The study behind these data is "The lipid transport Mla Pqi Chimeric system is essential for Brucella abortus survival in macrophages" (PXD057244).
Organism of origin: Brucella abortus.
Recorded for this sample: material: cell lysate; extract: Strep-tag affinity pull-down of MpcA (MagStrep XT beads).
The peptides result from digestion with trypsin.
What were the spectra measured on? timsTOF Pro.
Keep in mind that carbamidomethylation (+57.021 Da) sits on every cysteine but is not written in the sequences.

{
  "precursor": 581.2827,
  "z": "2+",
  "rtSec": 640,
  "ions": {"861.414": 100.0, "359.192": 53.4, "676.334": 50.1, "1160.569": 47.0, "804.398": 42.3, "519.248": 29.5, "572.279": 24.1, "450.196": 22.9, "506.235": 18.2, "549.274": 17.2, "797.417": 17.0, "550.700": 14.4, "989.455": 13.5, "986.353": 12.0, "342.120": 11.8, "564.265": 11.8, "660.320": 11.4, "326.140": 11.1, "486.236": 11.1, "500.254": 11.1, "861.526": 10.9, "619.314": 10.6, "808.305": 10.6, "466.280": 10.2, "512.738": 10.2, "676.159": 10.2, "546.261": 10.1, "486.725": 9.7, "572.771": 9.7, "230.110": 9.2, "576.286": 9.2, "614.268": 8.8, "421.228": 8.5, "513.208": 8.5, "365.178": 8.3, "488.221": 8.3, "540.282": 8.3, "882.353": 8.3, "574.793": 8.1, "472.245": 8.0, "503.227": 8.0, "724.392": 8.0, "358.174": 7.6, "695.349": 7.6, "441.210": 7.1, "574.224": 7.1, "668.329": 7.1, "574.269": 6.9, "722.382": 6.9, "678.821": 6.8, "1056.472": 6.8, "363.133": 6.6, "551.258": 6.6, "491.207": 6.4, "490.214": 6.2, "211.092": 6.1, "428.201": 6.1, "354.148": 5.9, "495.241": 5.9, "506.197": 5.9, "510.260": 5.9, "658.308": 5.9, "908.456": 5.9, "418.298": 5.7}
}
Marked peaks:
mz,ion
358.174,b4+
359.192,y3+
486.236,b5+
486.725,y9-NH3++
488.221,y4-H2O+
495.241,y9++
506.235,y4+
572.279,parent-H2O++
572.771,parent-NH3++
619.314,y5+
676.334,y6+
797.417,y8-CH4SO+
804.398,y7+
861.414,y8+
989.455,y9+
ID: ATQGQGLM(ox)PDK
P(correct): 99%
Alternative assignments: none
Chemical formula: C47H80N14O18S; Mass error: +1.1 ppm; Explained intensity: 44%; Cleavages seen: 7 of 10; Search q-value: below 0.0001; Taxon: Brucella abortus; Order not fixed by the main ion series: A1-T2, P9-K11